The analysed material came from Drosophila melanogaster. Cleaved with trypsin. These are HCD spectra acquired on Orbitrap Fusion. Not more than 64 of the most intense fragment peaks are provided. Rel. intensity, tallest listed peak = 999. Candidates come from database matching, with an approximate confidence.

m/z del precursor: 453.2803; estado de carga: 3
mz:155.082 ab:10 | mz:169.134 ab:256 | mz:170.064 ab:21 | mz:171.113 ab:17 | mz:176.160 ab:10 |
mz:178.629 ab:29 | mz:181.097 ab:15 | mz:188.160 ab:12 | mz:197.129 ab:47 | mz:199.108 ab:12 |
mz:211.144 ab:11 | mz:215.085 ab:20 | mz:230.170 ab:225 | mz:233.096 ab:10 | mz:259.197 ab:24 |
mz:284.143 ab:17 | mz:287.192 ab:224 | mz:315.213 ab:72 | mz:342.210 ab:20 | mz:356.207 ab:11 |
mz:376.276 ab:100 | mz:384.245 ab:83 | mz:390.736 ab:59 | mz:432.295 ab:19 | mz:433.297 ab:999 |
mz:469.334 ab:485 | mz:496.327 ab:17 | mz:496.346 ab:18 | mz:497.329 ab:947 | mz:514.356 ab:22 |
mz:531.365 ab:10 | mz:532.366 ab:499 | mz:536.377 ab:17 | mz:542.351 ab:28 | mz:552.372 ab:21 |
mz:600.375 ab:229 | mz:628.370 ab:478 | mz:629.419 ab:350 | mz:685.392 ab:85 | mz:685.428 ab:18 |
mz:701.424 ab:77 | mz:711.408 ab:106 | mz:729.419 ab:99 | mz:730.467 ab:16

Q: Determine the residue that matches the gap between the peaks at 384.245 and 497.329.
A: The difference is 113.084, which corresponds to leucine or isoleucine (L/I), residue mass 113.084.

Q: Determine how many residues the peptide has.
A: The peptide has 9 residues.

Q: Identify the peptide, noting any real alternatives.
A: (+229.16)-GPLMTPVGK(+229.16)
P(correct): 99%

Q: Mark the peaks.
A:
376.28: y1
433.30: y2
532.37: y3
629.42: y4
315.21: y4(2+)
730.47: y5
287.19: b1
384.25: b2
497.33: b3
628.37: b4
729.42: b5
514.36: y3-H2O
711.41: b5-H2O
259.20: a1
469.33: a3
600.38: a4
701.42: a5
169.13: int. PV-CO
171.11: int. TP-CO
181.10: int. TP-H2O
197.13: int. PV
199.11: int. TP
211.14: int. PL
215.09: int. MT-H2O
233.10: int. MT
230.17: whole tag